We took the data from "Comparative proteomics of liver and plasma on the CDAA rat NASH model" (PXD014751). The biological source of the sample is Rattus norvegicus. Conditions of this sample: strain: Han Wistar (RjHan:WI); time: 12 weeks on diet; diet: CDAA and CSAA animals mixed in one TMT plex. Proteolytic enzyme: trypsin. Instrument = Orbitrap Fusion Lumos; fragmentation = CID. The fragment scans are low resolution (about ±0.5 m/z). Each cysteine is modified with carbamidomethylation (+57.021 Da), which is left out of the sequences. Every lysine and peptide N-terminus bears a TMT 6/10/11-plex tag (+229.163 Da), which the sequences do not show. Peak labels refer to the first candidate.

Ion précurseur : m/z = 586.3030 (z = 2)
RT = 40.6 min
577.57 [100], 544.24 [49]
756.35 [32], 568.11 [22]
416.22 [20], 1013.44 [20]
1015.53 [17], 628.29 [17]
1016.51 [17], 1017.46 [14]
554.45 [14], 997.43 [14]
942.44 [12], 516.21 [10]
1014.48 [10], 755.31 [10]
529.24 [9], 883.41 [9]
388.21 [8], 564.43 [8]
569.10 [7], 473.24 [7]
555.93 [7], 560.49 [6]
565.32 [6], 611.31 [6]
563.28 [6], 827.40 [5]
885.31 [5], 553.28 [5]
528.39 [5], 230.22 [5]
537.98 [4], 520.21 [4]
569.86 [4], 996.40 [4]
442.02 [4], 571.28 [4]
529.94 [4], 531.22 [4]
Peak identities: 531.22 = y4 | 628.29 = y5 | 756.35 = y7 | 885.31 = y8 | 416.22 = b2 | 473.24 = b3 | 544.24 = b4 | 755.31 = b6 | 883.41 = b7 | 997.43 = b8 | 611.31 = y5-NH3 | 388.21 = a2 | 577.57 = precursor-H2O++
Top candidate: GEGAPNQNR (0.99)
Monoisotopic mass: 1170.5944 Da | Precursor error: -2.6 ppm | Matched intensity: 55% | Bonds covered: 8 of 8 | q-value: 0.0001 | Source protein: Ribosome-binding protein 1 (Rrbp1, F1M853) | Protein positions: 582-590 | Taxon: Rattus norvegicus | Stretches of unproven order: none